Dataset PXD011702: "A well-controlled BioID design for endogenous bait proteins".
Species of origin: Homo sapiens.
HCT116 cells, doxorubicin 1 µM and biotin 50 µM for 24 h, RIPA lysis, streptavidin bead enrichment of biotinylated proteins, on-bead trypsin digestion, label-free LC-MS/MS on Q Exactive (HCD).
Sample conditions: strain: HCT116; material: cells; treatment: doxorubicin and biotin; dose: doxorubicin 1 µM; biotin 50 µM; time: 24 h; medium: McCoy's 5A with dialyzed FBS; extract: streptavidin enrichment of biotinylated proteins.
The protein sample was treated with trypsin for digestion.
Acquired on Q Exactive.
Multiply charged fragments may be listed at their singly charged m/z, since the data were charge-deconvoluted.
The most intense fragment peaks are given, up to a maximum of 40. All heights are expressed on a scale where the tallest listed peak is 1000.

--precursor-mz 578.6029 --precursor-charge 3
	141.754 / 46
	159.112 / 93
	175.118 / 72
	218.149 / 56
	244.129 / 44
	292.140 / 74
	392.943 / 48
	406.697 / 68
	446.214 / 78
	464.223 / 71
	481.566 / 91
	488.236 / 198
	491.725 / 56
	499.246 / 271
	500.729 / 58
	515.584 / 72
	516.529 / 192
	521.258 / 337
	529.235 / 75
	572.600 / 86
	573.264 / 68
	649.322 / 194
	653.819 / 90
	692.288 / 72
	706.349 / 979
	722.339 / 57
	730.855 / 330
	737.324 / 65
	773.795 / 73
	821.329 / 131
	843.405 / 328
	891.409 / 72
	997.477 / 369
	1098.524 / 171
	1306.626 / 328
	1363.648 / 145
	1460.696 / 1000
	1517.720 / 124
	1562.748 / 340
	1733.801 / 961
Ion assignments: 175.118 is y1 | 521.258 is y5 | 649.322 is y7 | 706.349 is y8 | 843.405 is y9 | 997.477 is y11 | 499.246 is y11^2+ | 1098.524 is y12 | 1306.626 is y14 | 653.819 is y14^2+ | 1363.648 is y15 | 1460.696 is y16 | 730.855 is y16^2+ | 737.324 is b8 | 891.409 is b10 | 722.339 is y16-NH3^2+ | 572.600 is precursor-H2O^3+ | 1733.801 is precursor | 292.140 is int(PGH) | 464.223 is int(PGHAT)
Best match: GDTPGHATPGHGGATSSAR
Chance of being right: 0.99
Calculated mass: 1732.7877 Da
Precursor mass error: -0.5 ppm
Bonds covered: 10 of 18
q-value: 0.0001
Protein match: Splicing factor 3B subunit 1 (SF3B1, O75533)
Residues: 271-289
Protein's organism: Homo sapiens